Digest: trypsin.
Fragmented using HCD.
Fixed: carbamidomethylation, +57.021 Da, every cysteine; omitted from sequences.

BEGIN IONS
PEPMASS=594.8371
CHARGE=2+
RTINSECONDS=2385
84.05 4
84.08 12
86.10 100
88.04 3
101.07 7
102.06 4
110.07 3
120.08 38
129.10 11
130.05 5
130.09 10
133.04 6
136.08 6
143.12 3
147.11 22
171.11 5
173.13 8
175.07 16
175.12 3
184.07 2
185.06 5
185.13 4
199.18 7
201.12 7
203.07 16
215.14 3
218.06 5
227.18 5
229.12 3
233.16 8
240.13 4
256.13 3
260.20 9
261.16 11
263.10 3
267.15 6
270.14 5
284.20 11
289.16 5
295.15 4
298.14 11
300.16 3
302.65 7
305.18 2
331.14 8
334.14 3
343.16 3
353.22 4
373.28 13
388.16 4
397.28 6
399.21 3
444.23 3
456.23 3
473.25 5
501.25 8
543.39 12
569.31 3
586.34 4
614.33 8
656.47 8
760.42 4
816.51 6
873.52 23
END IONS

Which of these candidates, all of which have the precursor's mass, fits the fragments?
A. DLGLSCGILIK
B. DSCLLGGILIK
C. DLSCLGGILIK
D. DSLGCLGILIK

The answer is D. The b and y ions that match come to 5 for A, 5 for B, 6 for C and 8 for D.

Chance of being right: 99%
Matched peaks: {"y1 +K": 147.11, "y2 +I": 260.20, "y3 +L": 373.28, "y5 +GI": 543.39, "y6 +L": 656.47, "y7 +C": 816.51, "y8 +G": 873.52, "b2 +DS": 203.07, "y1-18": 129.10, "y1-17": 130.09, "b2-18": 185.06, "b3-18": 298.14, "a1": 88.04, "a2": 175.07, "internal-LG-28": 143.12, "internal-LG": 171.11, "internal-SL-28": 173.13, "internal-IL-28": 199.18, "internal-SL": 201.12, "internal-GC": 218.06, "internal-IL": 227.18, "internal-LGI": 284.20, "internal-LGC": 331.14, "internal-GCLG": 388.16, "internal-LGIL": 397.28, "internal-LGCL": 444.23, "imm(K-17)": 84.08, "imm(L/I)": 86.10, "imm(C(cam))": 133.04}